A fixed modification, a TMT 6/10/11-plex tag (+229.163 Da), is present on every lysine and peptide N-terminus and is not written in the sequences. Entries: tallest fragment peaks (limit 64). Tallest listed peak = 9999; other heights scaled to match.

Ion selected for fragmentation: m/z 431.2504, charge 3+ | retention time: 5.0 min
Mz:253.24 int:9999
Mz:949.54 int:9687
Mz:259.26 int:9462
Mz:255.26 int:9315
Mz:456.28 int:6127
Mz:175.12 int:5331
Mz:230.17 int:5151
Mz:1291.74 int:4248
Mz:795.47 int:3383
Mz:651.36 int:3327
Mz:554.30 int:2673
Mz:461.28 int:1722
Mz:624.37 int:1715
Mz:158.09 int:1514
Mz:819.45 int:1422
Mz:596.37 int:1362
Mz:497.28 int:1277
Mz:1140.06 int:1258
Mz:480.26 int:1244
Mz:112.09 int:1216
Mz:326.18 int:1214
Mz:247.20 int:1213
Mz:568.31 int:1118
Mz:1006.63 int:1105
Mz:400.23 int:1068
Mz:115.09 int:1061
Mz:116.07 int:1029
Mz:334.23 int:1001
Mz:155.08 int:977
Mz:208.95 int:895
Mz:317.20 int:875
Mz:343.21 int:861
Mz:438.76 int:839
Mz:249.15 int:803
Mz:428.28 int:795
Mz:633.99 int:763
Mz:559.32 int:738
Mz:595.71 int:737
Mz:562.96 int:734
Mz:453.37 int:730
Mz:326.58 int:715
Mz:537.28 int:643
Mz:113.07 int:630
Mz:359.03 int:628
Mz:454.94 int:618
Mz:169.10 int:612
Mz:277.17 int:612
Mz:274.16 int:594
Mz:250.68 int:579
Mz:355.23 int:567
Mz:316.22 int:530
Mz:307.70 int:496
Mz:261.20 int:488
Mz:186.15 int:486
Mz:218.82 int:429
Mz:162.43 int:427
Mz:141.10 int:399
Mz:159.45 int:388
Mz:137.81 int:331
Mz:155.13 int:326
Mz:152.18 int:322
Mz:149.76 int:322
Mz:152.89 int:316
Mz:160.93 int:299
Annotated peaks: 175.12: y1 +R; 343.21: y3 +PA; 400.23: y4 +G; 497.28: y5 +P; 249.15: y5++; 554.30: y6 +G; 651.36: y7 +P; 326.18: y7++; 819.45: y9 +PA; 317.20: b1 +S; 795.47: b6; 949.54: b8 +PG; 559.32: b10++ +PA; 158.09: y1-NH3; 480.26: y5-NH3; 537.28: y6-NH3; 456.28: b2-NH3; 277.17: b3-NH3++; 624.37: b4-NH3; 1291.74: precursor; 112.09: imm. R-NH3; 230.17: whole tag
Hits: {"SRPAPGPGPAR": "very likely"}
Modified residues: only the fixed ones; Monoisotopic mass: 1290.7360 Da; Backbone bonds with an ion: 8 of 10; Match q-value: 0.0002; From protein: THO complex subunit 4A (KIW84_075973, A0A9D4VV41); Organism: Pisum sativum; Observed mass: 1290.729 Da

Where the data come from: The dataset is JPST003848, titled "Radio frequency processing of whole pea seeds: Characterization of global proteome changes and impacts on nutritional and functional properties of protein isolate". organism=Lathyrus oleraceus subsp. oleraceus. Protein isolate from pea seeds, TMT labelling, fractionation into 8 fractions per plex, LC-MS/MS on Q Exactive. Sample details: material: seed protein isolate. Enzyme used for proteolysis: trypsin. Mass spectrometer used: Q Exactive.